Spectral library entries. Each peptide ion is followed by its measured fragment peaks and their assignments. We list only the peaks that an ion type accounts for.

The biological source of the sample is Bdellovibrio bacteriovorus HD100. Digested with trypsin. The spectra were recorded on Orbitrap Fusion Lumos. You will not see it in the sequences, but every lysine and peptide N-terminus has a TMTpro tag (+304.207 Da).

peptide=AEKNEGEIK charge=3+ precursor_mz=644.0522
305.21 38 cleaved tag
348.26 6 a1
376.25 40 b1
451.32 100 y1
469.30 11 b3++
477.30 7 a2
505.29 28 b2
526.32 20 b4++
564.40 52 y2
590.84 41 b5++
638.05 21 parent-H2O+++
638.38 31 parent-NH3+++
683.87 88 b7++
713.43 19 y7++
740.42 45 b8++
750.47 68 y4
777.95 18 y8++
879.51 52 y5
993.55 33 y6
1180.67 8 b5
1366.74 15 b7
1479.82 12 b8
Probability correct: 99%

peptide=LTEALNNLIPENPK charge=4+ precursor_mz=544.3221
199.11 9 int(PE-CO)
200.14 5 int(LN-CO)
227.10 24 int(PE)
228.13 8 int(LN)
229.09 18 int(NN)
274.69 49 y2++
305.21 9 cleaved tag
341.14 30 int(PEN)
342.18 25 int(LNN)
418.30 21 b1
436.24 5 y5-NH3++
444.76 16 y5++
451.32 57 y1
501.34 11 b2-H2O
519.34 15 b2
548.37 100 y2
620.39 4 a3
630.38 4 b3-H2O
648.39 72 b3
662.41 14 y3
691.43 7 a4
701.41 6 b4-H2O
719.42 100 b4
773.44 1 y4-H2O
774.43 3 y4-NH3
791.46 4 y4
814.50 3 b5-H2O
832.51 24 b5
871.48 3 y5-NH3
888.51 24 y5
946.55 10 b6
1032.60 1 a7
1043.56 4 b7-NH3
1060.59 10 b7
1145.68 1 a8
1156.65 3 b8-NH3
1173.67 6 b8
1286.76 3 b9
Probability correct: 99%

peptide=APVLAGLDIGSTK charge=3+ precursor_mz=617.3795
143.12 3 int(GL-CO)
171.11 7 int(GL)
201.12 6 int(LD-CO)
229.12 7 int(LD)
242.15 8 int(LAG)
267.68 1 y2-H2O++
286.14 14 int(GLD)
305.21 7 cleaved tag
339.71 3 y4-H2O++
357.18 17 int(AGLD)
376.25 41 b1
451.32 37 y1
473.30 3 b2
534.36 3 y2-H2O
544.38 6 a3
552.37 26 y2
572.37 100 b3
639.40 33 y3
657.46 5 a4
678.41 12 y4-H2O
685.46 65 b4
696.42 81 y4
728.50 2 a5
756.49 27 b5
791.49 2 y5-H2O
809.51 10 y5
813.51 57 b6
898.60 2 a7
906.52 3 y6-H2O
924.53 9 y6
926.60 5 b7
1041.62 28 b8
1094.64 1 y8
Probability correct: 99%